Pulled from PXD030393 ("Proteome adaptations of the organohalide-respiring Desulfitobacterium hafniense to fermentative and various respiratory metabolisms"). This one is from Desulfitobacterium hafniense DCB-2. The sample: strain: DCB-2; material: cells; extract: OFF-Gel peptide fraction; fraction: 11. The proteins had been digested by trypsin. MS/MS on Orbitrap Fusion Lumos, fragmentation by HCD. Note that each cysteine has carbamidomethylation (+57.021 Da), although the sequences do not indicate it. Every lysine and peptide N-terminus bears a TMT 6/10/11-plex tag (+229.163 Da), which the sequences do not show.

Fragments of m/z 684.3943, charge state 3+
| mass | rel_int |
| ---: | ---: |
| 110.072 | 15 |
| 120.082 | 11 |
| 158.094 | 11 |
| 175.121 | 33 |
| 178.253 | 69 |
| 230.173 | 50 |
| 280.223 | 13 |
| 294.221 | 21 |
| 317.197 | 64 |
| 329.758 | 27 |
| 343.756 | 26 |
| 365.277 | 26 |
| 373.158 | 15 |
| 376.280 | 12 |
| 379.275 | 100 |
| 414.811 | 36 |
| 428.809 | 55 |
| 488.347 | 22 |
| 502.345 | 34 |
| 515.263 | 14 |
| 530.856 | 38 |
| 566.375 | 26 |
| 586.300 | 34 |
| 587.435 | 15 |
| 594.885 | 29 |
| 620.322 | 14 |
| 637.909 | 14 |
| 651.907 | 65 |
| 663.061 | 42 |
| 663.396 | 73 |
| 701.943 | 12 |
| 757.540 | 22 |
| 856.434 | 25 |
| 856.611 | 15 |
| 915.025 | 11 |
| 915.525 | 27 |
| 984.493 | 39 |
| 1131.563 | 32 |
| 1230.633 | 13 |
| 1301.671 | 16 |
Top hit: KVAVFGAGNVAM[Oxidation]DAAR
Confidence in the match: 0.99
Modified residues: oxidation on M12
Elemental formula: C84[13C]8H153N23[15N]2O25S
Theoretical neutral mass: 2050.1399 Da
Error: +10.3 ppm
Cleavages seen: 11 of 15
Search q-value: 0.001
Protein match: Glutamate synthase (NADPH), homotetrameric (Dhaf_3501, B8FQ58)
Protein positions: 281-296
Protein's organism: Desulfitobacterium hafniense
Precursor neutral mass: 2050.161 Da
Annotation: 175.121 = y1+, 317.197 = y3+, 587.435 = b1+, 294.221 = b1++, 343.756 = b2++, 757.540 = b3+, 379.275 = b3++, 856.611 = b4+, 428.809 = b4++, 502.345 = b5++, 530.856 = b6++, 566.375 = b7++, 594.885 = b8++, 651.907 = b9++, 158.094 = y1-NH3+, 515.263 = y5-CH4SO+, 586.300 = y6-CH4SO+, 856.434 = y9-CH4SO+, 984.493 = y11-CH4SO+, 1131.563 = y12-CH4SO+, 1230.633 = y13-CH4SO+, 1301.671 = y14-CH4SO+, 663.061 = precursor-CH4SO+++, 120.082 = imm. F, 230.173 = whole tag, 663.396 = precursor-CH4SO+++ M+1